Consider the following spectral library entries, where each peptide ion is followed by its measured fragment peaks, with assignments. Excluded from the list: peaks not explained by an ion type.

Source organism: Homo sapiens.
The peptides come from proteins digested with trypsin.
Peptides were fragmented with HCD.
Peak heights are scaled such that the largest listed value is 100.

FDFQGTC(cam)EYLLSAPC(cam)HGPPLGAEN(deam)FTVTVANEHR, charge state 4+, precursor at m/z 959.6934
175.119|17.13 y1
235.108|15.03 a2
263.103|34.11 b2
276.135|26.00 internal-FQ
312.179|12.73 y2
410.172|18.24 b3
463.248|9.29 y8^2+
538.232|13.85 b4
555.265|24.19 y4
626.302|60.74 y5
725.371|35.18 y6
768.701|11.09 y21^3+
821.391|9.38 y23^3+
826.419|100.00 y7
925.487|40.53 y8
926.965|16.42 y17^2+
955.474|11.57 y18^2+
1026.536|35.67 y9
1100.183|12.88 y30^3+
1148.438|9.27 b9
1152.548|52.69 y21^2+
1173.604|15.00 y10
1188.066|18.70 y22^2+
1231.583|44.29 y23^2+
1288.125|29.08 y24^2+
1288.627|59.86 y11
1344.667|17.64 y25^2+
1426.198|9.44 y26^2+
1545.732|10.71 y14
Reliability: 0.98

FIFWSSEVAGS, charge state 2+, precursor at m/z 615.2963
120.081|60.79 immonium F
129.066|19.23 internal-AG
145.061|73.73 y2-H2O
159.092|12.20 immonium W
163.071|92.82 y2
171.113|10.66 internal-VA
216.098|61.43 y3-H2O
233.165|100.00 a2
234.109|21.85 y3
261.160|69.38 b2
304.114|9.65 internal-SSE
306.160|10.29 internal-FW-CO
316.151|11.95 internal-SEV
334.155|24.93 internal-FW
403.182|14.28 internal-SSEV
408.229|27.37 b3
490.194|8.78 internal-WSSE
531.242|8.65 y6-H2O
594.308|15.66 b4
618.273|13.72 y7-H2O
663.331|8.86 b5-H2O
681.340|16.21 b5
750.354|11.16 b6-H2O
879.403|20.64 b7-H2O
897.415|27.69 b7
978.473|9.99 b8-H2O
996.483|13.77 b8
Reliability: 0.99